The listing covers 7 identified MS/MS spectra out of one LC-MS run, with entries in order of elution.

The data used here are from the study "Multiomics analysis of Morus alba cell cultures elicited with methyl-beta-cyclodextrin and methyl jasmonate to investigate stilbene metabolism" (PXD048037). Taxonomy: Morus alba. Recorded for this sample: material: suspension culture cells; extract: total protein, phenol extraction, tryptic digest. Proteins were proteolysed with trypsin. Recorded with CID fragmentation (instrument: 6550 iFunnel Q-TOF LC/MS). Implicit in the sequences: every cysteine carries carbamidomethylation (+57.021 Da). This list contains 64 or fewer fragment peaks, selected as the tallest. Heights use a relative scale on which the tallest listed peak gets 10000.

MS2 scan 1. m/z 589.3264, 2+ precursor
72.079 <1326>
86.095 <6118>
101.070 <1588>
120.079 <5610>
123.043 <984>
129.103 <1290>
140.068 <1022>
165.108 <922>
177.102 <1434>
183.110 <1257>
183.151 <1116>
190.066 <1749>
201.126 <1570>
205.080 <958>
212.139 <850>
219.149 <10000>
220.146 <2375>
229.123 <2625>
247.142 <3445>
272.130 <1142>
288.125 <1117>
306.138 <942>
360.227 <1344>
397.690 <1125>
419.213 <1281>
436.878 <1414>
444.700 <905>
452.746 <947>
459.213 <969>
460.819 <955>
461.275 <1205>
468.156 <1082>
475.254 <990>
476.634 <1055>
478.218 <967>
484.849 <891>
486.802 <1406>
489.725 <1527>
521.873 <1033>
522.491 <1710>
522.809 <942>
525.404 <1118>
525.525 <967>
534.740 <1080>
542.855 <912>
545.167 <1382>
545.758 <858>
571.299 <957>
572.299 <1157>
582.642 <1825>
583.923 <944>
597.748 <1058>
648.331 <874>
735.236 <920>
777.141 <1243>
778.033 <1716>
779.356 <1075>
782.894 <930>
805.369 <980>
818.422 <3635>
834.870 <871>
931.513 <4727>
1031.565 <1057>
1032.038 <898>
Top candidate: FVIDIENSLK (90%)
Mods: none; Precursor mass error: -0.7 ppm; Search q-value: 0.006; Source protein: Putative cinnamyl alcohol dehydrogenase 1 (L484_027558, W9S8Z2)
Peak labels:
72.079 <1326> (immonium V)
86.095 <6118> (immonium L/I)
101.070 <1588> (none)
120.079 <5610> (immonium F)
123.043 <984> (none)
129.103 <1290> (y1-H2O)
140.068 <1022> (none)
165.108 <922> (none)
177.102 <1434> (none)
183.110 <1257> (none)
183.151 <1116> (none)
190.066 <1749> (none)
201.126 <1570> (none)
205.080 <958> (none)
212.139 <850> (none)
219.149 <10000> (a2)
220.146 <2375> (none)
229.123 <2625> (none)
247.142 <3445> (b2)
272.130 <1142> (none)
288.125 <1117> (none)
306.138 <942> (none)
360.227 <1344> (b3)
397.690 <1125> (none)
419.213 <1281> (none)
436.878 <1414> (none)
444.700 <905> (none)
452.746 <947> (none)
459.213 <969> (none)
460.819 <955> (none)
461.275 <1205> (y4)
468.156 <1082> (none)
475.254 <990> (b4)
476.634 <1055> (none)
478.218 <967> (none)
484.849 <891> (none)
486.802 <1406> (none)
489.725 <1527> (none)
521.873 <1033> (none)
522.491 <1710> (none)
522.809 <942> (none)
525.404 <1118> (none)
525.525 <967> (none)
534.740 <1080> (none)
542.855 <912> (none)
545.167 <1382> (none)
545.758 <858> (none)
571.299 <957> (none)
572.299 <1157> (y5-H2O)
582.642 <1825> (none)
583.923 <944> (none)
597.748 <1058> (none)
648.331 <874> (none)
735.236 <920> (none)
777.141 <1243> (none)
778.033 <1716> (none)
779.356 <1075> (none)
782.894 <930> (none)
805.369 <980> (none)
818.422 <3635> (y7)
834.870 <871> (none)
931.513 <4727> (y8)
1031.565 <1057> (none)
1032.038 <898> (none)

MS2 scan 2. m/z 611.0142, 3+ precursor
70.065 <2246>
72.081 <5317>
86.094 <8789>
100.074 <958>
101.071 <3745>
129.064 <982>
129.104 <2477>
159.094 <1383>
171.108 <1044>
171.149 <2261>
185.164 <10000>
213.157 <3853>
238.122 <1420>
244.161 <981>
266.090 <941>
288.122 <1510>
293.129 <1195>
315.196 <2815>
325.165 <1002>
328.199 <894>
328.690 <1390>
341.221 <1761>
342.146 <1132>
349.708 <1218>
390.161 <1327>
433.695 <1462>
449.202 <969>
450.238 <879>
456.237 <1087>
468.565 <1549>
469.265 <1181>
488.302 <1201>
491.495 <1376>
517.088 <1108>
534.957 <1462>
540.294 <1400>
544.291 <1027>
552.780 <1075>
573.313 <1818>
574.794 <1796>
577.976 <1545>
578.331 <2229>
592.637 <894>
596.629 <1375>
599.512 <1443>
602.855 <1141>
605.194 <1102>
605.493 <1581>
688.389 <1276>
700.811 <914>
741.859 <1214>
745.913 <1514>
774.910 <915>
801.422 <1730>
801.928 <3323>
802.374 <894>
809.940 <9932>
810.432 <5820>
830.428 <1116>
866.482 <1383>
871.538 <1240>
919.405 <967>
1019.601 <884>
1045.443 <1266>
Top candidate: VLQDGWLHGAAVLGVPAK (90%)
Mods: none; Precursor mass error: +3.0 ppm; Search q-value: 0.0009
Peak labels:
70.065 <2246> (immonium P)
72.081 <5317> (immonium V)
86.094 <8789> (immonium L/I)
100.074 <958> (none)
101.071 <3745> (immonium Q)
129.064 <982> (none)
129.104 <2477> (y1-H2O)
159.094 <1383> (immonium W)
171.108 <1044> (none)
171.149 <2261> (none)
185.164 <10000> (a2)
213.157 <3853> (b2)
238.122 <1420> (none)
244.161 <981> (none)
266.090 <941> (none)
288.122 <1510> (none)
293.129 <1195> (none)
315.196 <2815> (none)
325.165 <1002> (none)
328.199 <894> (none)
328.690 <1390> (none)
341.221 <1761> (b3)
342.146 <1132> (none)
349.708 <1218> (none)
390.161 <1327> (none)
433.695 <1462> (none)
449.202 <969> (none)
450.238 <879> (none)
456.237 <1087> (b4)
468.565 <1549> (none)
469.265 <1181> (none)
488.302 <1201> (none)
491.495 <1376> (none)
517.088 <1108> (none)
534.957 <1462> (none)
540.294 <1400> (y16 3+)
544.291 <1027> (none)
552.780 <1075> (none)
573.313 <1818> (none)
574.794 <1796> (b11 2+)
577.976 <1545> (none)
578.331 <2229> (none)
592.637 <894> (none)
596.629 <1375> (none)
599.512 <1443> (none)
602.855 <1141> (none)
605.194 <1102> (none)
605.493 <1581> (none)
688.389 <1276> (y14 2+)
700.811 <914> (none)
741.859 <1214> (none)
745.913 <1514> (y15 2+)
774.910 <915> (none)
801.422 <1730> (y16-NH3 2+)
801.928 <3323> (y16-NH3 2+ isotope)
802.374 <894> (none)
809.940 <9932> (y16 2+)
810.432 <5820> (none)
830.428 <1116> (none)
866.482 <1383> (y17 2+)
871.538 <1240> (none)
919.405 <967> (none)
1019.601 <884> (y11)
1045.443 <1266> (none)

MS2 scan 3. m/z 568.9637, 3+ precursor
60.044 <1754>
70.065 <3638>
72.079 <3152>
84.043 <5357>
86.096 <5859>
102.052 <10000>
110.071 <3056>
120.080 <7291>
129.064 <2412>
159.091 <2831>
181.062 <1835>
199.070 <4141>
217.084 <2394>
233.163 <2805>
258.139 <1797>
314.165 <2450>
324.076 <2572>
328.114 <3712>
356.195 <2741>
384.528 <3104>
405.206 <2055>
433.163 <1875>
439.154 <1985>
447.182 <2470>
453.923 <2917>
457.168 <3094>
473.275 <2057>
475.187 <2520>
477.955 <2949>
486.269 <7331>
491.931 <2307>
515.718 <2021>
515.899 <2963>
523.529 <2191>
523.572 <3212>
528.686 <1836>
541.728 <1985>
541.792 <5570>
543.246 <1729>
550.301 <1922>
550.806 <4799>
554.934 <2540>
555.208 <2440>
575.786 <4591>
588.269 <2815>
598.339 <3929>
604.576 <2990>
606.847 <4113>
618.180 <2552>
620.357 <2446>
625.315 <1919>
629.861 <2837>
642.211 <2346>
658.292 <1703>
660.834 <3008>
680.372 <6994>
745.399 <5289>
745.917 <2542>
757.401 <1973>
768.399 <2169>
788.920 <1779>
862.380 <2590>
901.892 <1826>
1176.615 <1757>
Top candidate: ESEFLQTLHFNALR (99%)
Mods: none; Precursor mass error: +3.6 ppm; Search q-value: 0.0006; Source protein: sulfate adenylyltransferase (L484_013341, W9RXT4)
Peak labels:
60.044 <1754> (immonium S)
70.065 <3638> (none)
72.079 <3152> (none)
84.043 <5357> (immonium E-H2O)
86.096 <5859> (immonium L/I)
102.052 <10000> (a1)
110.071 <3056> (immonium H)
120.080 <7291> (immonium F)
129.064 <2412> (none)
159.091 <2831> (none)
181.062 <1835> (none)
199.070 <4141> (b2-H2O)
217.084 <2394> (b2)
233.163 <2805> (none)
258.139 <1797> (none)
314.165 <2450> (none)
324.076 <2572> (none)
328.114 <3712> (b3-H2O)
356.195 <2741> (none)
384.528 <3104> (none)
405.206 <2055> (none)
433.163 <1875> (none)
439.154 <1985> (none)
447.182 <2470> (none)
453.923 <2917> (none)
457.168 <3094> (none)
473.275 <2057> (y4)
475.187 <2520> (b4-H2O)
477.955 <2949> (none)
486.269 <7331> (y8 2+)
491.931 <2307> (none)
515.718 <2021> (none)
515.899 <2963> (none)
523.529 <2191> (none)
523.572 <3212> (none)
528.686 <1836> (none)
541.728 <1985> (none)
541.792 <5570> (y9-NH3 2+)
543.246 <1729> (none)
550.301 <1922> (y9 2+)
550.806 <4799> (none)
554.934 <2540> (none)
555.208 <2440> (none)
575.786 <4591> (none)
588.269 <2815> (b5-H2O)
598.339 <3929> (y10-NH3 2+)
604.576 <2990> (none)
606.847 <4113> (y10 2+)
618.180 <2552> (none)
620.357 <2446> (y5)
625.315 <1919> (none)
629.861 <2837> (none)
642.211 <2346> (none)
658.292 <1703> (none)
660.834 <3008> (none)
680.372 <6994> (y11 2+)
745.399 <5289> (none)
745.917 <2542> (none)
757.401 <1973> (y6)
768.399 <2169> (none)
788.920 <1779> (none)
862.380 <2590> (none)
901.892 <1826> (none)
1176.615 <1757> (none)

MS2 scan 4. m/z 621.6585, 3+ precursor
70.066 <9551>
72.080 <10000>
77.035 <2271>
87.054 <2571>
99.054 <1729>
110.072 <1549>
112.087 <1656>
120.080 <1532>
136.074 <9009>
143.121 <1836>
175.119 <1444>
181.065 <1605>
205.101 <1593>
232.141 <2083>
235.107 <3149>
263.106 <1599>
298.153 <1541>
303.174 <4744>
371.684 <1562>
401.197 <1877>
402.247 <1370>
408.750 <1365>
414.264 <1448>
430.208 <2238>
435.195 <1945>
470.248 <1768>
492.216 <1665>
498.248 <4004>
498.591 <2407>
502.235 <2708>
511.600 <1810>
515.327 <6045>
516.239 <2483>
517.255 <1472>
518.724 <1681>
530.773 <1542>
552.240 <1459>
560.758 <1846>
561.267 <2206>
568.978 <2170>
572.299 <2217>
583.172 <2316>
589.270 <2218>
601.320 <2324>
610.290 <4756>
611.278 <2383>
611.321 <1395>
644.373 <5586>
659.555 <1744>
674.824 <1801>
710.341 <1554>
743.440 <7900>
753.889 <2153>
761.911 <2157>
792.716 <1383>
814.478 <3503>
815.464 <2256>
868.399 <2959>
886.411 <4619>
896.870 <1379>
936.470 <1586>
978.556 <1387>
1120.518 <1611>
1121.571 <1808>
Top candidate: HFNVPFGSYAVELVAGR (99%)
Mods: none; Precursor mass error: +3.3 ppm; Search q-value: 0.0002; Source protein: DUF642 domain-containing protein (L484_003208, W9RT32)
Peak labels:
70.066 <9551> (immonium P)
72.080 <10000> (immonium V)
77.035 <2271> (none)
87.054 <2571> (immonium N)
99.054 <1729> (none)
110.072 <1549> (immonium H)
112.087 <1656> (immonium R-NH3)
120.080 <1532> (immonium F)
136.074 <9009> (immonium Y)
143.121 <1836> (none)
175.119 <1444> (y1)
181.065 <1605> (none)
205.101 <1593> (none)
232.141 <2083> (y2)
235.107 <3149> (int(YA))
263.106 <1599> (none)
298.153 <1541> (b5 2+)
303.174 <4744> (y3)
371.684 <1562> (b6 2+)
401.197 <1877> (none)
402.247 <1370> (y4)
408.750 <1365> (none)
414.264 <1448> (none)
430.208 <2238> (none)
435.195 <1945> (b8-NH3 2+)
470.248 <1768> (a4)
492.216 <1665> (none)
498.248 <4004> (b4)
498.591 <2407> (none)
502.235 <2708> (none)
511.600 <1810> (none)
515.327 <6045> (y5)
516.239 <2483> (b9-H2O 2+)
517.255 <1472> (none)
518.724 <1681> (none)
530.773 <1542> (none)
552.240 <1459> (b10-NH3 2+)
560.758 <1846> (b10 2+)
561.267 <2206> (none)
568.978 <2170> (none)
572.299 <2217> (none)
583.172 <2316> (none)
589.270 <2218> (none)
601.320 <2324> (none)
610.290 <4756> (b11 2+)
611.278 <2383> (none)
611.321 <1395> (none)
644.373 <5586> (y6)
659.555 <1744> (none)
674.824 <1801> (b12 2+)
710.341 <1554> (none)
743.440 <7900> (y7)
753.889 <2153> (none)
761.911 <2157> (none)
792.716 <1383> (none)
814.478 <3503> (y8)
815.464 <2256> (none)
868.399 <2959> (b8-H2O)
886.411 <4619> (b8)
896.870 <1379> (none)
936.470 <1586> (none)
978.556 <1387> (none)
1120.518 <1611> (b10)
1121.571 <1808> (none)

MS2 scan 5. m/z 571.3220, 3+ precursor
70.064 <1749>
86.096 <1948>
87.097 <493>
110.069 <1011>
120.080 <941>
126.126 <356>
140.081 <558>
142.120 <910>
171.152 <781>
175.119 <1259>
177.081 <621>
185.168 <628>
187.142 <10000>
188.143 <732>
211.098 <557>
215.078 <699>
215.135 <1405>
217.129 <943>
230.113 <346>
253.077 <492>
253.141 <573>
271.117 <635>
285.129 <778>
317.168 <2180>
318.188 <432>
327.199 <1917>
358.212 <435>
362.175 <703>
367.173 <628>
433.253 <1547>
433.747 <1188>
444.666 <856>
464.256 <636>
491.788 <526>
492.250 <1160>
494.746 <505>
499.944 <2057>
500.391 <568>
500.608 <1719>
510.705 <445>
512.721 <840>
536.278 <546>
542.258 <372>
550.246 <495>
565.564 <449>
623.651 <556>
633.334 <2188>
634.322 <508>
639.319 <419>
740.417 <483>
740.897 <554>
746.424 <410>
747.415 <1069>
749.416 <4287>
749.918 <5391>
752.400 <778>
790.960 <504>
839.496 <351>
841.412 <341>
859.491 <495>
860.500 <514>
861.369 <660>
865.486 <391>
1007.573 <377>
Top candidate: TLPSGIHFLIPFVDR (90%)
Mods: none; Precursor mass error: -0.9 ppm; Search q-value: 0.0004; Source protein: Band 7 domain-containing protein (L484_001583, W9QC73)
Peak labels:
70.064 <1749> (immonium P)
86.096 <1948> (immonium L/I)
87.097 <493> (none)
110.069 <1011> (immonium H)
120.080 <941> (immonium F)
126.126 <356> (none)
140.081 <558> (none)
142.120 <910> (none)
171.152 <781> (none)
175.119 <1259> (y1)
177.081 <621> (none)
185.168 <628> (none)
187.142 <10000> (a2)
188.143 <732> (a2 isotope)
211.098 <557> (none)
215.078 <699> (none)
215.135 <1405> (b2)
217.129 <943> (none)
230.113 <346> (none)
253.077 <492> (none)
253.141 <573> (none)
271.117 <635> (none)
285.129 <778> (none)
317.168 <2180> (y5 2+)
318.188 <432> (none)
327.199 <1917> (none)
358.212 <435> (int(IPF))
362.175 <703> (none)
367.173 <628> (none)
433.253 <1547> (none)
433.747 <1188> (none)
444.666 <856> (none)
464.256 <636> (none)
491.788 <526> (none)
492.250 <1160> (int(PSGIH))
494.746 <505> (none)
499.944 <2057> (y13 3+)
500.391 <568> (none)
500.608 <1719> (none)
510.705 <445> (none)
512.721 <840> (none)
536.278 <546> (y4)
542.258 <372> (none)
550.246 <495> (none)
565.564 <449> (none)
623.651 <556> (none)
633.334 <2188> (y5)
634.322 <508> (none)
639.319 <419> (int(PSGIHF))
740.417 <483> (y13-H2O 2+)
740.897 <554> (y13-NH3 2+)
746.424 <410> (y6)
747.415 <1069> (none)
749.416 <4287> (y13 2+)
749.918 <5391> (y13 2+ isotope)
752.400 <778> (none)
790.960 <504> (none)
839.496 <351> (none)
841.412 <341> (none)
859.491 <495> (y7)
860.500 <514> (y7 isotope)
861.369 <660> (none)
865.486 <391> (none)
1007.573 <377> (none)

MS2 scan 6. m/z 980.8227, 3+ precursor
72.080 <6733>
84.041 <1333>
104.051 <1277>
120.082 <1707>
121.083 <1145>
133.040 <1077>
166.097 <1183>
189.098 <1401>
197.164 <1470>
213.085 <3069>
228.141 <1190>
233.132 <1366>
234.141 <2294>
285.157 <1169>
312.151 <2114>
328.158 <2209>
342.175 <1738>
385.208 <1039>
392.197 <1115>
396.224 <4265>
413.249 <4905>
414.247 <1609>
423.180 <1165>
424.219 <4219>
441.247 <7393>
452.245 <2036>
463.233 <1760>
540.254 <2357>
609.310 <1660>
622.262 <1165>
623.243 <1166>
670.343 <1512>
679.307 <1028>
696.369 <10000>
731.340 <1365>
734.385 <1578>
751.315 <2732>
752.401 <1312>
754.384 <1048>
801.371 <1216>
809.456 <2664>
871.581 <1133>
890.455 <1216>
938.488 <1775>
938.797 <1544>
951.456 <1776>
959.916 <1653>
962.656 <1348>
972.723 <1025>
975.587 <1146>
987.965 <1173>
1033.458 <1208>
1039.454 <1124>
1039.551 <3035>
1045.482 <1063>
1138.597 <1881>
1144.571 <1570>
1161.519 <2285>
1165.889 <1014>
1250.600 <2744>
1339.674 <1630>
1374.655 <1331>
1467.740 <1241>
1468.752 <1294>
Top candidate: GLNGVPDVVECSFVQSNVTELPFFASK (99%)
Mods: only the fixed ones; Precursor mass error: +3.0 ppm; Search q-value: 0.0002; Source protein: Malate dehydrogenase (L484_018688, W9S9W9)
Peak labels:
72.080 <6733> (immonium V)
84.041 <1333> (none)
104.051 <1277> (none)
120.082 <1707> (immonium F)
121.083 <1145> (none)
133.040 <1077> (none)
166.097 <1183> (none)
189.098 <1401> (none)
197.164 <1470> (none)
213.085 <3069> (int(PD))
228.141 <1190> (none)
233.132 <1366> (none)
234.141 <2294> (y2)
285.157 <1169> (b3)
312.151 <2114> (none)
328.158 <2209> (none)
342.175 <1738> (b4)
385.208 <1039> (none)
392.197 <1115> (int(PFF))
396.224 <4265> (y7-H2O 2+)
413.249 <4905> (a5)
414.247 <1609> (none)
423.180 <1165> (none)
424.219 <4219> (b5-NH3)
441.247 <7393> (b5)
452.245 <2036> (y4)
463.233 <1760> (int(PFFA))
540.254 <2357> (none)
609.310 <1660> (none)
622.262 <1165> (none)
623.243 <1166> (none)
670.343 <1512> (y12 2+)
679.307 <1028> (none)
696.369 <10000> (y6)
731.340 <1365> (none)
734.385 <1578> (y13 2+)
751.315 <2732> (none)
752.401 <1312> (b8)
754.384 <1048> (none)
801.371 <1216> (none)
809.456 <2664> (y7)
871.581 <1133> (none)
890.455 <1216> (none)
938.488 <1775> (y8)
938.797 <1544> (none)
951.456 <1776> (none)
959.916 <1653> (none)
962.656 <1348> (none)
972.723 <1025> (none)
975.587 <1146> (none)
987.965 <1173> (none)
1033.458 <1208> (none)
1039.454 <1124> (none)
1039.551 <3035> (y9)
1045.482 <1063> (y18 2+)
1138.597 <1881> (y10)
1144.571 <1570> (y20 2+)
1161.519 <2285> (none)
1165.889 <1014> (none)
1250.600 <2744> (y22 2+)
1339.674 <1630> (y12)
1374.655 <1331> (b13)
1467.740 <1241> (y13)
1468.752 <1294> (y13 isotope)

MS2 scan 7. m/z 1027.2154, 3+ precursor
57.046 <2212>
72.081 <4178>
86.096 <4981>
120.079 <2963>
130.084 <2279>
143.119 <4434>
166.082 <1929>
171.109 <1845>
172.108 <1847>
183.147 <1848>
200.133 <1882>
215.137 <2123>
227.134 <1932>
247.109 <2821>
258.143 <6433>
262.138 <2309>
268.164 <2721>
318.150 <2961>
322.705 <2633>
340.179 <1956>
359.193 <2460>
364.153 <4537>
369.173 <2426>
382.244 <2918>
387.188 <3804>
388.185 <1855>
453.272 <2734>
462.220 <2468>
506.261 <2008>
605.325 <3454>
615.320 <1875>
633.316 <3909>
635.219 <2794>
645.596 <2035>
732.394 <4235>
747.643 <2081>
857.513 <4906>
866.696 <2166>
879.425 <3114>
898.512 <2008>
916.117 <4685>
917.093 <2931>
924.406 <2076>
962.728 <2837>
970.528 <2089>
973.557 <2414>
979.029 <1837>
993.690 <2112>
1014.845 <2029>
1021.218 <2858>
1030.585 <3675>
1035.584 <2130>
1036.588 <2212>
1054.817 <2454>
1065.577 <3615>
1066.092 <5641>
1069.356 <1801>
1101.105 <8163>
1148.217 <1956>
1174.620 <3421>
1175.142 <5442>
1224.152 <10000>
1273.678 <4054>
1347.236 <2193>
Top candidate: GISEFVVM(+15.99)AADTEPLEILLHLPLLAEDK (90%)
Mods: oxidation on M8; Precursor mass error: +1.5 ppm; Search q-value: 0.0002; Source protein: NHP2-like protein 1 (L484_020742, W9QUF8)
Peak labels:
57.046 <2212> (none)
72.081 <4178> (immonium V)
86.096 <4981> (immonium L/I)
120.079 <2963> (immonium F)
130.084 <2279> (none)
143.119 <4434> (a2)
166.082 <1929> (none)
171.109 <1845> (b2)
172.108 <1847> (none)
183.147 <1848> (none)
200.133 <1882> (none)
215.137 <2123> (none)
227.134 <1932> (none)
247.109 <2821> (int(VM(+15.99)))
258.143 <6433> (b3)
262.138 <2309> (y2)
268.164 <2721> (none)
318.150 <2961> (none)
322.705 <2633> (none)
340.179 <1956> (none)
359.193 <2460> (a4)
364.153 <4537> (none)
369.173 <2426> (b4-H2O)
382.244 <2918> (none)
387.188 <3804> (b4)
388.185 <1855> (none)
453.272 <2734> (int(PLEI))
462.220 <2468> (y4)
506.261 <2008> (none)
605.325 <3454> (a6)
615.320 <1875> (b6-H2O)
633.316 <3909> (b6)
635.219 <2794> (none)
645.596 <2035> (none)
732.394 <4235> (b7)
747.643 <2081> (none)
857.513 <4906> (y15 2+)
866.696 <2166> (none)
879.425 <3114> (b8)
898.512 <2008> (y8)
916.117 <4685> (none)
917.093 <2931> (none)
924.406 <2076> (none)
962.728 <2837> (none)
970.528 <2089> (none)
973.557 <2414> (none)
979.029 <1837> (none)
993.690 <2112> (none)
1014.845 <2029> (none)
1021.218 <2858> (p-H2O 3+)
1030.585 <3675> (none)
1035.584 <2130> (y9)
1036.588 <2212> (y9 isotope)
1054.817 <2454> (none)
1065.577 <3615> (y19 2+)
1066.092 <5641> (none)
1069.356 <1801> (none)
1101.105 <8163> (y20 2+)
1148.217 <1956> (none)
1174.620 <3421> (y21 2+)
1175.142 <5442> (none)
1224.152 <10000> (y22 2+)
1273.678 <4054> (y23 2+)
1347.236 <2193> (y24 2+)